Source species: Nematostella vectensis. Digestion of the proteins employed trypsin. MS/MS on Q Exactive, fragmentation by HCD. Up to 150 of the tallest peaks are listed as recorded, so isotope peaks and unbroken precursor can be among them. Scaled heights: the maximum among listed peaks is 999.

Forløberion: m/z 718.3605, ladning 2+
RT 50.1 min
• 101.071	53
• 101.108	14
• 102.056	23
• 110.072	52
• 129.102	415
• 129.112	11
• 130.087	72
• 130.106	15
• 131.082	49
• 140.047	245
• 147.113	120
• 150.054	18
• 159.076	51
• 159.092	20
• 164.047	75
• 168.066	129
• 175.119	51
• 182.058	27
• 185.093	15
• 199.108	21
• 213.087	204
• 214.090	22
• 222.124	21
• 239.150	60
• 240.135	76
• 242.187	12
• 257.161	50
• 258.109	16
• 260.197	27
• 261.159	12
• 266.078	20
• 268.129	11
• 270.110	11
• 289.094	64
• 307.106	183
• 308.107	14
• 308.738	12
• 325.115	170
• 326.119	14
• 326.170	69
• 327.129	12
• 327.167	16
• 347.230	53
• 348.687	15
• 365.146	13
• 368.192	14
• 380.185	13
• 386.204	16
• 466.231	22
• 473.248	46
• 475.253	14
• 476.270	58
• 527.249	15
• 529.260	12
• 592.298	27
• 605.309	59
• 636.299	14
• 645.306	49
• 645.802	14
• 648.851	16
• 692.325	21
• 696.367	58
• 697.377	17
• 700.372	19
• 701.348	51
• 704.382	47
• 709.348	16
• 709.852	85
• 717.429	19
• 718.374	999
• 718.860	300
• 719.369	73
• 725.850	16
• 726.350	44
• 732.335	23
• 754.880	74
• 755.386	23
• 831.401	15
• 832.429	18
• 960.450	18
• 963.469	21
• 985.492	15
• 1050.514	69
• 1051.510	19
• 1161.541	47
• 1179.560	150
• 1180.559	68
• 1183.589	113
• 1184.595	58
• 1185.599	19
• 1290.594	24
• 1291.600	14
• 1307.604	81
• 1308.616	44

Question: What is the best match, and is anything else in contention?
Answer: {"KQESMQVEESLK": "99%"}

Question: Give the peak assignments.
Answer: y1-18 (129.10), y10 (1179.56), y1 (147.11), precursor-17^2 (709.85), y11 (1307.60), b2-17 (240.14), y1-17 (130.09), y9 (1050.51), y10+i (1180.56), b2-18 (239.15), y5 (605.31), y4 (476.27), y3 (347.23), immonium Q (101.07), b2 (257.16), b11^2 (645.31), y6 (704.38), y10-18 (1161.54), y11+i (1308.62), y2 (260.20), y11-17 (1290.59), immonium E (102.06), b6 (732.34), y9+i (1051.51), b8 (960.45), precursor-18^2 (709.35), b3 (386.20), b7 (831.40), y1-18+i (130.11), a1 (101.11), b11-18^2 (636.30), y11-17+i (1291.60), b3-18 (368.19), b11^2+i (645.80), y2-18 (242.19)

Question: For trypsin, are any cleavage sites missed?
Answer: n = 1; after K1.

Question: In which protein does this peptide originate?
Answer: GMP synthase (glutamine-hydrolyzing) (NEMVEDRAFT_v1g191624, A7SNA7), residues 285 to 296.